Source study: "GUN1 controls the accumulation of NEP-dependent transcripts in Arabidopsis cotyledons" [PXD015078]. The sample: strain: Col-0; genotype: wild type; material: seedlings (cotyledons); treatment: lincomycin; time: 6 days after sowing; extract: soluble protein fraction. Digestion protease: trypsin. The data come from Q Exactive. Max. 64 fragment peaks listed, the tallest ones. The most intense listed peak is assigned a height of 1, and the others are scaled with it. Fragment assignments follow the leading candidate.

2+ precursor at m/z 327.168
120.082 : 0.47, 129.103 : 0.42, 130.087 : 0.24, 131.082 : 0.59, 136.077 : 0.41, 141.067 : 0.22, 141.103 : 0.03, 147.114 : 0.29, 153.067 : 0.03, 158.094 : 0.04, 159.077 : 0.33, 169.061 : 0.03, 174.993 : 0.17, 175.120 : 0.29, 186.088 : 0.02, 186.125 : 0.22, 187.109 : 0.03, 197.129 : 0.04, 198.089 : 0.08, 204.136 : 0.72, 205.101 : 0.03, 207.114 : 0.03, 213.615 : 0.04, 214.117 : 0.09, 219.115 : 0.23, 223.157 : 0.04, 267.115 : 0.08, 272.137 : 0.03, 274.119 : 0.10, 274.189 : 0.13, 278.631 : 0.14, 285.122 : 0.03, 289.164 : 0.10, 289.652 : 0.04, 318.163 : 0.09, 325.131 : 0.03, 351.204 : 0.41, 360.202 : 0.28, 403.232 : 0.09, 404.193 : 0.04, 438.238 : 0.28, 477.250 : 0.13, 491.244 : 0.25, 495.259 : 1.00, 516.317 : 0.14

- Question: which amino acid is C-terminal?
  Residue: lysine (K).

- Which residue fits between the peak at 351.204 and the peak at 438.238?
  Observed 87.034, residue mass 87.032, matched to serine (S).

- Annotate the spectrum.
  147.114 is y(1) +K, 204.136 is y(2) +G, 351.204 is y(3) +F, 438.238 is y(4) +S, 495.259 is y(5) +G, 159.077 is b(2) +GT, 129.103 is y(1)-18, 130.087 is y(1)-17, 186.125 is y(2)-18, 187.109 is y(2)-17, 477.250 is y(5)-18, 289.652 is y(6)-18^2+, 141.067 is b(2)-18, 198.089 is b(3)-18, 285.122 is b(4)-18, 131.082 is a(2), 318.163 is precursor-18^2+, 120.082 is immonium F

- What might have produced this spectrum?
  GTGSFGK
ID confidence: 0.99

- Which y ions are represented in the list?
  y1, y2, y3, y4 and y5.

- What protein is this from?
  Large ribosomal subunit protein eL37z (RPL37A, Q8LFH7), residues 4 to 10 (not unique: other genes encoding it, 5).

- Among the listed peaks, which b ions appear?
  b2.

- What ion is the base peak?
  Ion y(5) is the peak at m/z 495.259: the last 5 residues (GSFGK), charge 1+.